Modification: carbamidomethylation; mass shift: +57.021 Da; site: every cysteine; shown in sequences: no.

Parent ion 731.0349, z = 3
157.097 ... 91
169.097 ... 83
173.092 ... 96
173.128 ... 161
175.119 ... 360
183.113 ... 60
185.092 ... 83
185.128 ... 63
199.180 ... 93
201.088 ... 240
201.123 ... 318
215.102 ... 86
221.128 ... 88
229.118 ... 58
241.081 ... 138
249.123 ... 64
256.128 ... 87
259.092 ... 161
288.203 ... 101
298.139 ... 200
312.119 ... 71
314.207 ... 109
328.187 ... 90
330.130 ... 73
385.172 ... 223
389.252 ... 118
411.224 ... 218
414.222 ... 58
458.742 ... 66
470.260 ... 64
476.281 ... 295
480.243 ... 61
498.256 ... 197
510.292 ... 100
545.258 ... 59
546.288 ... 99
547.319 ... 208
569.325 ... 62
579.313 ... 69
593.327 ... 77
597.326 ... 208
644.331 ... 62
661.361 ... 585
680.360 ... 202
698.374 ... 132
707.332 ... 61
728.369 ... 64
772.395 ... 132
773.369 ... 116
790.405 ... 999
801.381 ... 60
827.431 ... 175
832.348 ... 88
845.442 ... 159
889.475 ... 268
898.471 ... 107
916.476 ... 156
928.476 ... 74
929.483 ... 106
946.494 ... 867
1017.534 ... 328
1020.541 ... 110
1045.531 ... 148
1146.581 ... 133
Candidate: SPAELVTFAEEAGVENASTLR [near certain]
Chemical formula: C94H151N25O35 | Calculated mass: 2190.0804 Da
Marked peaks:
- 790.405: y7
- 946.494: y9
- 661.361: y6
- 175.119: y1
- 1017.534: y10
- 201.123: int. VT
- 476.281: y4
- 889.475: y8
- 201.088: int. AE
- 385.172: b4
- 411.224: int. PAEL
- 597.326: b6
- 547.319: y5
- 680.360: b7-H2O
- 298.139: int. PAE
- 498.256: b5
- 827.431: b8-H2O
- 173.128: int. VT-CO
- 259.092: int. EE
- 845.442: b8
- 916.476: b9
- 1045.531: b10
- 241.081: int. EE-H2O
- 1146.581: y11
- 698.374: b7
- 772.395: y7-H2O
- 389.252: y3
- 314.207: int. LVT
- 898.471: b9-H2O
- 288.203: y2
- 510.292: int. PAELV
- 173.092: int. AE-CO
- 157.097: a2
- 221.128: int. TF-CO
- 256.128: b3
- 169.097: int. PA
- 185.092: b2
- 928.476: y9-H2O
- 330.130: int. AEE
- 312.119: int. AEE-H2O
- 579.313: b6-H2O
- 470.260: a5
- 249.123: int. TF
- 644.331: y6-NH3
- 480.243: b5-H2O
- 183.113: int. VT-H2O
- 229.118: int. VE

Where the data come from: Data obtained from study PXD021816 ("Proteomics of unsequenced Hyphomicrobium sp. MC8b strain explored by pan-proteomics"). organism=Hyphomicrobium sp. MC8b. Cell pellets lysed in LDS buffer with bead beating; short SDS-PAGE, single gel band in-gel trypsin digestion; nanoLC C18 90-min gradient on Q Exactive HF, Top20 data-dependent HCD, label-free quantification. Experimental condition: strain: MC8b; material: cells; medium: mineral minimal medium; time: exponential phase; genome: PRJEB40967. Digestion: trypsin. The instrument used was Q Exactive HF.